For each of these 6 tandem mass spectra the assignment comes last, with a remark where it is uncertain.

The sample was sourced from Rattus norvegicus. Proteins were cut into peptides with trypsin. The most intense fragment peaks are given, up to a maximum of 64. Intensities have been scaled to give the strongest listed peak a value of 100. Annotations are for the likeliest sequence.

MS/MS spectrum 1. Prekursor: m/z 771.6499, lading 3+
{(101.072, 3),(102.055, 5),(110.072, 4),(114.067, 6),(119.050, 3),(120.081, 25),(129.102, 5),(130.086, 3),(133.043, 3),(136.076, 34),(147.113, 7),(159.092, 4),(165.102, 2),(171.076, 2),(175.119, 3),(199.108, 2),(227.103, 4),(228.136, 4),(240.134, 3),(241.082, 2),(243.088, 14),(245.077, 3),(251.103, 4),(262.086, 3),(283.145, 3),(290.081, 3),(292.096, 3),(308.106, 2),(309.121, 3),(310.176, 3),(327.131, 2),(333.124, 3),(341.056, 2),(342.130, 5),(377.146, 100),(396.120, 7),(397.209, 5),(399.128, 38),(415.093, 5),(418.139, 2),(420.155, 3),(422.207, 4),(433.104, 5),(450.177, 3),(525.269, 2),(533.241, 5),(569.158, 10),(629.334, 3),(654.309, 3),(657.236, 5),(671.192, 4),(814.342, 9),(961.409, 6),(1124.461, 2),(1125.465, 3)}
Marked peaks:
101.072,Q immonium
102.055,E immonium
120.081,F immonium
129.102,y1-H2O+
130.086,y1-NH3+
133.043,C(cam) immonium
136.076,Y immonium
147.113,y1+
199.108,y3++
240.134,b3-H2O+
292.096,int(SGM[+15.9949])
310.176,y2+
333.124,int(GM[+15.9949]Q)
342.130,int(PED)
397.209,y3+
418.139,int(C[+57.0215]Q[+0.9840]Q)
420.155,int(SGM[+15.9949]Q)
525.269,y4+
533.241,b5+
654.309,y5+
657.236,int(PEDEAD)
814.342,y6+
961.409,y7+
1125.465,b11-CH4SO+
Best match: ISGM[+15.9949]QPEDEADYFC[+57.0215]Q[+0.9840]QSYK
Reliability: strong
Other candidates: ISGM[+15.9949]QPEDEADYFC[+57.0215]QQ[+0.9840]SYK (very weak)
Positional isomers that this scan does not fully resolve.
Mods: oxidation on M4, carbamidomethylation on C14 and deamidation on Q15; Theoretical neutral mass: 2311.9249 Da; Matched intensity: 37%; Source protein: Ig-like domain-containing protein (A0ABK0LQ52); Organism: Rattus norvegicus

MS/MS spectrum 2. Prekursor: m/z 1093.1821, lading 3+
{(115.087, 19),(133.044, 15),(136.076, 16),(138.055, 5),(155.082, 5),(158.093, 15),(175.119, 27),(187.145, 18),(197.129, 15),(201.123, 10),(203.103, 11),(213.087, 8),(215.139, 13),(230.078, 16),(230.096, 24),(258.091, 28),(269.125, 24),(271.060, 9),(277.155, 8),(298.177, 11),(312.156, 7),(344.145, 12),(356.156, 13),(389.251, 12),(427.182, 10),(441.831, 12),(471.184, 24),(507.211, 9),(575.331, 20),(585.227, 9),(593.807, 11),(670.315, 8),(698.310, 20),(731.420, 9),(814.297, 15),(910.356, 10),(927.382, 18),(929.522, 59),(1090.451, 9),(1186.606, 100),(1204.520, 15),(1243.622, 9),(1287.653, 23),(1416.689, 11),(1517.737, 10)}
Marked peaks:
133.044,C(cam) immonium
136.076,Y immonium
155.082,int(PG)
158.093,y1-NH3+
175.119,y1+
187.145,int(IT-CO)
197.129,int(IT-H2O)
213.087,int(DP)
215.139,int(IT)
230.078,b2+
230.096,int(PC[+57.0215]-CO)
258.091,int(PC[+57.0215])
269.125,int(PGN)
277.155,int(IY)
344.145,int(LDD)
356.156,int(PGNS)
389.251,y3+
471.184,int(PGNSD)
507.211,int(YLDD)
575.331,y4+
585.227,b6+
593.807,y10++
731.420,y6+
814.297,b9+
910.356,b10-NH3+
927.382,b10+
929.522,y8+
1090.451,b11+
1186.606,y10+
1287.653,y11+
1416.689,y12+
1517.737,y13+
Best match: [+57.0215]-GDPGNSDGGIYLDDITLTETPC[+57.0215]PTGVWTIR
Reliability: very weak

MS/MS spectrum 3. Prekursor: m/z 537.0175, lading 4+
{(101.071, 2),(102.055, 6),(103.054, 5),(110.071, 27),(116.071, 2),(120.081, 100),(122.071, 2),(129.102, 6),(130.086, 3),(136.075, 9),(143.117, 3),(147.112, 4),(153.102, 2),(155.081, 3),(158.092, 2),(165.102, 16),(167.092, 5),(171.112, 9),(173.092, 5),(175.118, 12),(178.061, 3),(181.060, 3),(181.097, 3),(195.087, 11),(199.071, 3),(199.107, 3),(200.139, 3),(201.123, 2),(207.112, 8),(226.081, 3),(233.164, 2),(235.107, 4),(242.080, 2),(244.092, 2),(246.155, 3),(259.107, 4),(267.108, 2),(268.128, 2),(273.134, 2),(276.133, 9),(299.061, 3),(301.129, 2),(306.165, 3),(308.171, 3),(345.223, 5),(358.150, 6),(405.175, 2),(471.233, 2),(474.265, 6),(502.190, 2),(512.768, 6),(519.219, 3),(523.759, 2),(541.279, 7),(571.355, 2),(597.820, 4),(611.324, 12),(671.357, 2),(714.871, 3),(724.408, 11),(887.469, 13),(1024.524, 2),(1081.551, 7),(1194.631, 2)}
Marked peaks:
101.071,Q immonium
102.055,E immonium
110.071,H immonium
120.081,F immonium
136.075,Y immonium
143.117,int(LG-CO)
158.092,y1-NH3+
167.092,int(GH-CO)
171.112,int(LG)
175.118,y1+
181.097,int(PT-H2O)
195.087,int(GH)
199.107,int(PT)
207.112,int(SF-CO)
226.081,int(EN-H2O)
235.107,int(SF)
244.092,int(EN)
246.155,y2+
259.107,b2-NH3+
267.108,int(HE)
273.134,int(HY-CO)
276.133,b2+
301.129,int(HY)
306.165,y5++
308.171,int(LGH)
345.223,y3+
358.150,int(GHY)
405.175,b3+
471.233,int(LGHY)
474.265,y4+
502.190,b4-NH3+
512.768,y8++
519.219,b4+
541.279,y9++
597.820,y10++
611.324,y5+
671.357,y11++
714.871,y12++
724.408,y6+
887.469,y7+
1024.524,y8+
1081.551,y9+
1194.631,y10+
Best match: FQENPTSFLGHYLHEVAR
Reliability: very strong
Mods: none; Theoretical neutral mass: 2144.0439 Da; Matched intensity: 82%; Source protein: Albumin (Alb, P02770); Organism: Rattus norvegicus; Cleavage: one end was not made by the enzyme

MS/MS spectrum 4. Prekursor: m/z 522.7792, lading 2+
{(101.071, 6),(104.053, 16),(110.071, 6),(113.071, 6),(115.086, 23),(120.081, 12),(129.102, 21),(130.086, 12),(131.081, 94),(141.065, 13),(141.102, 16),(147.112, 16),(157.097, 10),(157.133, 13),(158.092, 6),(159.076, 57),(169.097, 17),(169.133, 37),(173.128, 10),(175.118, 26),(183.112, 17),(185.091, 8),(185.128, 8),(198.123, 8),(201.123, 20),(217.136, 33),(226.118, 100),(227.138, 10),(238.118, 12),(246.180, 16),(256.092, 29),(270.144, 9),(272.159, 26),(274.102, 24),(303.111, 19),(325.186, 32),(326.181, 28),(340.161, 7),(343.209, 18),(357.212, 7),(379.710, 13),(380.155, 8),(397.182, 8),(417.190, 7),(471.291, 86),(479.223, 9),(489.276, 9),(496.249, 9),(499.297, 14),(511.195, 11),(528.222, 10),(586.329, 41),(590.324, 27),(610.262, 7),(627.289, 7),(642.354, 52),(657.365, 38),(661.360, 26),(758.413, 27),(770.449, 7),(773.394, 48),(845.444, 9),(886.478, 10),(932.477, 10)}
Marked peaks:
101.071,Q immonium
104.053,M immonium
129.102,y1-H2O+
130.086,y1-NH3+
131.081,a2+
141.065,b2-H2O+
147.112,y1+
159.076,b2+
246.180,y2+
272.159,b3+
303.111,int(MGN)
325.186,int(PQV)
340.161,int(NPQ)
357.212,y3-NH3+
397.182,int(GNPQ)
471.291,y4+
642.354,y6+
773.394,y7+
886.478,y8+
Best match: SAIMGNPQVK
Reliability: very strong
Mods: none; Theoretical neutral mass: 1043.5434 Da; Matched intensity: 41%; Cleavage: one end was not made by the enzyme

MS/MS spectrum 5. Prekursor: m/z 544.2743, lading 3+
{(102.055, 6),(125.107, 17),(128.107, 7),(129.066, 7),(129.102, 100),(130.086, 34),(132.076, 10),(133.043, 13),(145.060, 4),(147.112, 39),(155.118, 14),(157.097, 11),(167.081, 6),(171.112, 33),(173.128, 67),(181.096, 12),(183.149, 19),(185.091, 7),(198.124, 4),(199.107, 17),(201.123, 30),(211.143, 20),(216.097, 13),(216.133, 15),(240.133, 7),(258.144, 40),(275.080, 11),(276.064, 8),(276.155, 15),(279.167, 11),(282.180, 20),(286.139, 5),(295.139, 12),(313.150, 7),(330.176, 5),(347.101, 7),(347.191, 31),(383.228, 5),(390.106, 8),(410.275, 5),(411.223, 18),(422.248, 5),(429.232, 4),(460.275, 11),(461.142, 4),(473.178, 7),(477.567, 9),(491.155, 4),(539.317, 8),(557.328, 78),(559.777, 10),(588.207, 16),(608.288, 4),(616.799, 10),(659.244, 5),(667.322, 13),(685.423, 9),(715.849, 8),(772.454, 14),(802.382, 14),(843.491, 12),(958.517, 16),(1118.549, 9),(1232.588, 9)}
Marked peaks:
102.055,E immonium
129.102,y1-H2O+
130.086,y1-NH3+
133.043,C(cam) immonium
147.112,y1+
157.097,int(SP-CO)
167.081,int(SP-H2O)
171.112,int(PT-CO)
173.128,a2+
181.096,int(PT-H2O)
183.149,int(PL-CO)
185.091,int(SP)
198.124,int(SK-H2O)
199.107,int(PT)
201.123,b2+
211.143,int(PL)
216.097,int(TN)
216.133,int(SK)
258.144,y2-H2O+
275.080,int(NC[+57.0215])
276.064,int(C[+57.0215]D)
276.155,y2+
279.167,y5++
282.180,int(PLA)
286.139,int(SPT)
295.139,int(PTN-H2O)
313.150,int(PTN)
347.101,int(C[+57.0215]DA)
347.191,y3+
390.106,int(NC[+57.0215]D)
410.275,int(KPLA)
411.223,int(PLAE)
422.248,y8++
460.275,y4+
461.142,int(NC[+57.0215]DA)
473.178,int(PTNC[+57.0215])
477.567,y13+++
491.155,int(TNC[+57.0215]D)
539.317,y5-H2O+
557.328,y5+
559.777,y10++
588.207,int(PTNC[+57.0215]D)
608.288,y11-NH3++
616.799,y11++
659.244,int(PTNC[+57.0215]DA)
667.322,y12++
685.423,y6+
715.849,y13++
772.454,y7+
843.491,y8+
958.517,y9+
1118.549,y10+
1232.588,y11+
Best match: LSPTNC[+57.0215]DASKPLAEK
Reliability: very strong
Mods: carbamidomethylation on C6; Theoretical neutral mass: 1629.8032 Da; Matched intensity: 91%; Cleavage: one end was not made by the enzyme

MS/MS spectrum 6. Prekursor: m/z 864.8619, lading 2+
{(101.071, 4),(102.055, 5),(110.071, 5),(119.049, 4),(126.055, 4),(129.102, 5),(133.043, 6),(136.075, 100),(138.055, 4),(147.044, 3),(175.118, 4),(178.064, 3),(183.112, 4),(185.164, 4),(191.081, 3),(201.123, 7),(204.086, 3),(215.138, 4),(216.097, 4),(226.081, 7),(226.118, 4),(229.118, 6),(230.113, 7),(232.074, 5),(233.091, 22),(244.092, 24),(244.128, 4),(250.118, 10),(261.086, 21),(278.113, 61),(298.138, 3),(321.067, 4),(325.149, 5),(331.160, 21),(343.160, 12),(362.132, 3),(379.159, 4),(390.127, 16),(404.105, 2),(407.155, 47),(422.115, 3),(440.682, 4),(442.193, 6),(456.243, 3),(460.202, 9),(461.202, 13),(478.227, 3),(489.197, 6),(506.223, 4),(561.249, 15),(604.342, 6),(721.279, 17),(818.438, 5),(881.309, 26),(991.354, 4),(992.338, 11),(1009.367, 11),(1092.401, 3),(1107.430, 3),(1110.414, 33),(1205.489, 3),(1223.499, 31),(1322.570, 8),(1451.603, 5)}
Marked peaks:
101.071,Q immonium
102.055,E immonium
129.102,y1-H2O+
133.043,C(cam) immonium
136.075,Y immonium
201.123,int(EV-CO)
215.138,int(LT)
216.097,int(NE-CO)
226.081,int(NE-H2O)
226.118,y2-H2O+
229.118,int(EV)
230.113,int(TQ)
244.092,int(NE)
244.128,y2+
250.118,a2+
261.086,b2-NH3+
278.113,b2+
321.067,int(C[+57.0215]C[+57.0215])
325.149,int(NEV-H2O)
331.160,y3+
343.160,int(NEV)
379.159,a3+
390.127,b3-NH3+
404.105,int(C[+57.0215]C[+57.0215]T-H2O)
407.155,b3+
422.115,int(C[+57.0215]C[+57.0215]T)
442.193,y4-H2O+
456.243,int(NEVL)
460.202,y4+
478.227,a4+
489.197,b4-NH3+
506.223,b4+
561.249,y5+
721.279,y6+
881.309,y7+
991.354,y8-H2O+
992.338,y8-NH3+
1009.367,y8+
1092.401,y9-H2O+
1110.414,y9+
1205.489,y10-H2O+
1223.499,y10+
1322.570,y11+
1451.603,y12+
Best match: YNEVLTQC[+57.0215]C[+57.0215]TESD[-18.0106]K
Reliability: strong
Mods: carbamidomethylation on C8, carbamidomethylation on C9 and dehydration on D13; Theoretical neutral mass: 1727.7131 Da; Matched intensity: 85%; Source protein: Albumin (Alb, P02770); Organism: Rattus norvegicus